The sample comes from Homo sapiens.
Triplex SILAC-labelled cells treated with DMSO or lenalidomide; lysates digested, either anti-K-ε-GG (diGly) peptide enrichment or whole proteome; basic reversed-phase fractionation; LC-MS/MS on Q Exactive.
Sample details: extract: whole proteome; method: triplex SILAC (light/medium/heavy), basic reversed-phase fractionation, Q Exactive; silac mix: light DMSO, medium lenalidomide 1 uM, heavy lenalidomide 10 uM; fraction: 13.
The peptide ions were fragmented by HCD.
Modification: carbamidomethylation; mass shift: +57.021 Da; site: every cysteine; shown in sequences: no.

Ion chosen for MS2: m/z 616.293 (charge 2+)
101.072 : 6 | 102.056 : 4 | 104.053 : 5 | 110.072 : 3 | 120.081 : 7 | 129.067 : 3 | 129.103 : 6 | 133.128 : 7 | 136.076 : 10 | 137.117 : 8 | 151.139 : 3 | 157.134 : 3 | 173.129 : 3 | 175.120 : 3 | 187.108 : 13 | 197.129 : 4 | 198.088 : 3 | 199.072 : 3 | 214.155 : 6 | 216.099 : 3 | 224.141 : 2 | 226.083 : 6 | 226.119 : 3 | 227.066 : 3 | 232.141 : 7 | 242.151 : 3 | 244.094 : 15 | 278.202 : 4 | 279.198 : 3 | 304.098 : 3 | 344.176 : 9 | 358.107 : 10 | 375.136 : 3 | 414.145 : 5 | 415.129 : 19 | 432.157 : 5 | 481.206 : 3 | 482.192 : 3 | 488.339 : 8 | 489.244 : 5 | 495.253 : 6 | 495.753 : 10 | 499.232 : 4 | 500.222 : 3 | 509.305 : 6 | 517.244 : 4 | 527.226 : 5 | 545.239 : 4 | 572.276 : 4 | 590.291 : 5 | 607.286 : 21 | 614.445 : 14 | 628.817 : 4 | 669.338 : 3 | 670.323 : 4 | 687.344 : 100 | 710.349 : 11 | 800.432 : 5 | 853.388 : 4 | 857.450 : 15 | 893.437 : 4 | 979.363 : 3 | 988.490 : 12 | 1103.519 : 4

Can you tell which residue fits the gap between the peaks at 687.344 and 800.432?
The spacing of 113.088 matches leucine or isoleucine (L/I), whose residue mass is 113.084.

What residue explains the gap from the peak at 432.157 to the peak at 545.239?
The step is 113.082; leucine or isoleucine (L/I) has residue mass 113.084 and matches it.

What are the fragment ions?
175.120 = y1; 232.141 = y2; 489.244 = y5; 590.291 = y6; 687.344 = y7; 344.176 = y7^2+; 800.432 = y8; 857.450 = y9; 988.490 = y10; 1103.519 = y11; 244.094 = b2; 375.136 = b3; 432.157 = b4; 545.239 = b5; 572.276 = y6-H2O; 669.338 = y7-H2O; 670.323 = y7-NH3; 226.083 = b2-H2O; 227.066 = b2-NH3; 358.107 = b3-NH3; 414.145 = b4-H2O; 415.129 = b4-NH3; 527.226 = b5-H2O; 853.388 = b9-H2O; 101.072 = a1; 216.099 = a2; 517.244 = a5; 607.286 = prec-H2O^2+; 129.067 = internal-GA; 304.098 = internal-DMG; 102.056 = immonium E; 104.053 = immonium M

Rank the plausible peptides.
QDMGLPTGAEGR
Certainty: 0.99